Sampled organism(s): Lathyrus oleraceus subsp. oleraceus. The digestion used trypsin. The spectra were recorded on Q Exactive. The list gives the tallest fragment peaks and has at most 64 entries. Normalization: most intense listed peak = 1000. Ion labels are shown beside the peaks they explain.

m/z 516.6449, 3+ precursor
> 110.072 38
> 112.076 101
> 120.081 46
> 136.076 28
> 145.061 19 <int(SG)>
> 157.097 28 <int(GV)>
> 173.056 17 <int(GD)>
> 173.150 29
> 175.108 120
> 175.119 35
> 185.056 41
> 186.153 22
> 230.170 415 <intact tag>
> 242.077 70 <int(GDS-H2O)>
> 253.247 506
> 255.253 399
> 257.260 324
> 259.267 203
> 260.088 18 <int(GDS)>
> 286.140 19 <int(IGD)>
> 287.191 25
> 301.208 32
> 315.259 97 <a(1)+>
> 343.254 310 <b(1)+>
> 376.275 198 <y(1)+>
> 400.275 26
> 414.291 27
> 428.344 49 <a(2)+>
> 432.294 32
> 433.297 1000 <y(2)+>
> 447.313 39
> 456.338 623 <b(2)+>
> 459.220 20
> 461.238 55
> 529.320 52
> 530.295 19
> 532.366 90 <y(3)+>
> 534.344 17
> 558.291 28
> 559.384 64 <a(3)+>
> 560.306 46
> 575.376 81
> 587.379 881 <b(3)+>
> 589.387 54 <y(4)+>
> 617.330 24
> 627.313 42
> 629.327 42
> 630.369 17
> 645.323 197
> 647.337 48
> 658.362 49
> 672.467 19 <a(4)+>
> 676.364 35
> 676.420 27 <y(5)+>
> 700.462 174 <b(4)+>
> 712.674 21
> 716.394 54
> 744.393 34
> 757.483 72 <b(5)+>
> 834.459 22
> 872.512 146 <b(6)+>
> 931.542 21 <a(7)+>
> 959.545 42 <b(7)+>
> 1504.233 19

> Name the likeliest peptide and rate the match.
[+229.1629]-LLMIGDSGVGK[+229.1629]
Assignment confidence: 0.99

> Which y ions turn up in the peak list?
y1, y2, y3, y4 and y5.

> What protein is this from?
Ras- protein rabc1 (KIW84_061139, A0A9D4W255, Pisum sativum), residues 19 to 29 (other genes whose proteins hold it: 2).

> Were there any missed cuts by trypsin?
The peptide contains none.